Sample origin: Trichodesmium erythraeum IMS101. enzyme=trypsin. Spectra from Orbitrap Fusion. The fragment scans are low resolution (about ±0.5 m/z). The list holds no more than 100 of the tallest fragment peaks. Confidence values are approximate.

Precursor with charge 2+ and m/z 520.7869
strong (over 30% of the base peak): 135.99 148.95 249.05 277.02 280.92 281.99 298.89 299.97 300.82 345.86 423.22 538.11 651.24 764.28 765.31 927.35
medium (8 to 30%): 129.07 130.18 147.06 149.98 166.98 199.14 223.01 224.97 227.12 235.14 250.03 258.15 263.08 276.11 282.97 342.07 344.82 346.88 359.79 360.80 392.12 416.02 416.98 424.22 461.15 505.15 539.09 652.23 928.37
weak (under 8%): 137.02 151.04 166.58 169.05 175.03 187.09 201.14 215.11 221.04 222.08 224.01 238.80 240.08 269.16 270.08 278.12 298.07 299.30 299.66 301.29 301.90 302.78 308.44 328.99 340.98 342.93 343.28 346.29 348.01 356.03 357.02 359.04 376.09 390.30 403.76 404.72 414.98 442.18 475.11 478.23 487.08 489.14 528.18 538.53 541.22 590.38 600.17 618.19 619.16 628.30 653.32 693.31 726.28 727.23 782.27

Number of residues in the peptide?
Residues: 8.

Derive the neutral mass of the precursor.
Evaluating 2 × (m/z − 1.00728) gives 1039.559 Da.

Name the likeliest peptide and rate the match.
IYLIDFEK, 99%

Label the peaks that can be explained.
y1-H2O	129.07
imm(Y)	135.99
y1	147.06
a2	249.05
y2	276.11
b2	277.02
y3	423.22
y3 13C	424.22
y4	538.11
b5-H2O	600.17
b5	618.19
y5	651.24
y5 13C	652.23
y6	764.28
y7	927.35
y7 13C	928.37

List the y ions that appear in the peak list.
y1, y2, y3, y4, y5, y6 and y7.

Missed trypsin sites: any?
Missed sites: 0.